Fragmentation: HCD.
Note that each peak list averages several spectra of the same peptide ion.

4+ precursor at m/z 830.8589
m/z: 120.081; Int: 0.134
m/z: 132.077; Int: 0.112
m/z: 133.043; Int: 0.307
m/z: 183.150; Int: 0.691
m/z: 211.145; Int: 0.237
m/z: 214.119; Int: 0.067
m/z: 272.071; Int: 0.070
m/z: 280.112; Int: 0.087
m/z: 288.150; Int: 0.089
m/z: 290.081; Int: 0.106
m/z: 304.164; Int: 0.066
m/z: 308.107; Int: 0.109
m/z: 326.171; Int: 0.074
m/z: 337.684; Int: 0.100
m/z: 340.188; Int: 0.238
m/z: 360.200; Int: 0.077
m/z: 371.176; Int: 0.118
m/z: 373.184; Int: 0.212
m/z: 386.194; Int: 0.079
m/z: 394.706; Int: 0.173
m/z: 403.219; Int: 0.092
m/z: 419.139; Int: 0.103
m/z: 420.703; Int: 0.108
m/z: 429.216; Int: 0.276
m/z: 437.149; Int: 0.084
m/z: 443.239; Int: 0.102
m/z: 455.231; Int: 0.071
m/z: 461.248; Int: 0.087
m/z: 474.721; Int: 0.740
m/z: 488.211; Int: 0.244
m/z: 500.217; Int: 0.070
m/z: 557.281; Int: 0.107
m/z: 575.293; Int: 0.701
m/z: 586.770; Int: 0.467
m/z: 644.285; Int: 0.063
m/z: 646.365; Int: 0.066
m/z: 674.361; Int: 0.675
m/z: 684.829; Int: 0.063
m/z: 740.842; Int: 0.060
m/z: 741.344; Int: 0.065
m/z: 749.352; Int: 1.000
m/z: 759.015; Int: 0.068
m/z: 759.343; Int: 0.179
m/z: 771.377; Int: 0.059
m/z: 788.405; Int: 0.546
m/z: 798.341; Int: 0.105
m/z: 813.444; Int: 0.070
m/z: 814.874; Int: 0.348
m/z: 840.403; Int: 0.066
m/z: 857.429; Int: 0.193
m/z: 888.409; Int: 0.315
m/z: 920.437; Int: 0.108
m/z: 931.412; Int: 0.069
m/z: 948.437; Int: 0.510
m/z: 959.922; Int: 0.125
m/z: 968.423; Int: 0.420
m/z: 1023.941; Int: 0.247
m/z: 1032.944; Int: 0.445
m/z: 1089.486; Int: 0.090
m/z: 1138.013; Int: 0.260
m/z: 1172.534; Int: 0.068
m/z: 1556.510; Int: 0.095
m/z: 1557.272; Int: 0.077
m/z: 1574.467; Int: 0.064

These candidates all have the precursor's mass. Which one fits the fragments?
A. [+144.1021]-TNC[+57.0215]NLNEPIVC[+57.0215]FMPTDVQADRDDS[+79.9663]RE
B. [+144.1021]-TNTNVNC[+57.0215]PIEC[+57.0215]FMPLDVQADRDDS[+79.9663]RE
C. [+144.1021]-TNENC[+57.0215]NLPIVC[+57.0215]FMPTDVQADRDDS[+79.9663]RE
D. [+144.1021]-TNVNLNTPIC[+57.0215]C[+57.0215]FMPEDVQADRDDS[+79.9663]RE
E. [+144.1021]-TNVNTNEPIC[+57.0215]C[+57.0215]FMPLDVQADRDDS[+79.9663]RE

The answer is [+144.1021]-TNTNVNC[+57.0215]PIEC[+57.0215]FMPLDVQADRDDS[+79.9663]RE, option B.

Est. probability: 0.99
Annotation: 304.16 y2, 500.22 y12^3+, 798.34 y13^2+, 360.20 b2, 461.25 b3, 575.29 b4, 674.36 b5, 788.41 b6, 948.44 b7, 373.18 y3-98, 488.21 y4-98, 1172.53 y10-98, 586.77 y10-98^2+, 644.29 y11-98^2+, 749.35 y13-98^2+, 814.87 y14-98^2+, 888.41 y15-98^2+, 968.42 y16-98^2+, 1032.94 y17-98^2+, 1089.49 y18-98^2+, 1138.01 y19-98^2+, 443.24 b3-18, 557.28 b4-18, 771.38 b6-17, 931.41 b7-17, 646.37 a5, 920.44 a7, 183.15 int PI-28, 211.15 int PI, 214.12 int NV, 272.07 int EC[+57.0215]-18, 280.11 int C[+57.0215]F-28, 290.08 int EC[+57.0215], 308.11 int C[+57.0215]F, 326.17 int PLD, 340.19 int PIE, 371.18 int C[+57.0215]PI, 419.14 int EC[+57.0215]F-18, 429.22 int NTNV, 437.15 int EC[+57.0215]F, 120.08 imm(F), 133.04 imm(C(cam))